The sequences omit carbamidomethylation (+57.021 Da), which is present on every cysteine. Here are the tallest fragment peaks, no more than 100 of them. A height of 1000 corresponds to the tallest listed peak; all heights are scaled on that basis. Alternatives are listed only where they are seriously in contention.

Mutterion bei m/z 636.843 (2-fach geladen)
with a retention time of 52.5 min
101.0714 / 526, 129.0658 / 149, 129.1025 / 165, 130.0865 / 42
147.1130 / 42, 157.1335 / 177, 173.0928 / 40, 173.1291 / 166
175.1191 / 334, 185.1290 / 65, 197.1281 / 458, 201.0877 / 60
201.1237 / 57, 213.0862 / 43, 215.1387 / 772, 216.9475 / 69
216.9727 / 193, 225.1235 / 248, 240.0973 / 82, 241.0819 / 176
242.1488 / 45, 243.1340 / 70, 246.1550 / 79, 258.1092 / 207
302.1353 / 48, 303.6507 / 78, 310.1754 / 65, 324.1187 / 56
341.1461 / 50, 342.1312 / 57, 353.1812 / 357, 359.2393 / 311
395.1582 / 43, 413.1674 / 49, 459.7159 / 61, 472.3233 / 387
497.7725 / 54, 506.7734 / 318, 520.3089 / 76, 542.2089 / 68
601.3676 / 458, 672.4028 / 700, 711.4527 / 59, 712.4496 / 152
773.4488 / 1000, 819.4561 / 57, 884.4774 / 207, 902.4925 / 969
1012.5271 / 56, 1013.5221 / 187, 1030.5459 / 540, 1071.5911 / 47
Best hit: EIQETAEILAR [almost certain, 99%]
Modifications: none
Molecular formula: C54H93N15O20
Annotated peaks: 175.1191 [y1] | 246.1550 [y2] | 359.2393 [y3] | 472.3233 [y4] | 601.3676 [y5] | 672.4028 [y6] | 773.4488 [y7] | 902.4925 [y8] | 1030.5459 [y9] | 243.1340 [b2] | 884.4774 [y8-H2O] | 1013.5221 [y9-NH3] | 506.7734 [y9-H2O^2+] | 225.1235 [b2-H2O] | 353.1812 [b3-H2O] | 215.1387 [a2] | 157.1335 [int LA-CO] | 173.0928 [int TA] | 185.1290 [int LA] | 201.0877 [int AE] | 240.0973 [int QE-H2O] | 242.1488 [int IQ] | 258.1092 [int QE] | 302.1353 [int ETA] | 101.0714 [imm(Q)]

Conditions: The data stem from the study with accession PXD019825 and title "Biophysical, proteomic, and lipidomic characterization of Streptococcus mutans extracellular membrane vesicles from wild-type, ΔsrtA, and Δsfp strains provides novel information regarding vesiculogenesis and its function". Species of origin: Streptococcus mutans serotype C. Recorded for this sample: material: cytoplasmic membrane; medium: Terleckyj defined medium; genotype: sfp deletion. Cleavage enzyme: trypsin. Mass spectrometer: Q Exactive HF.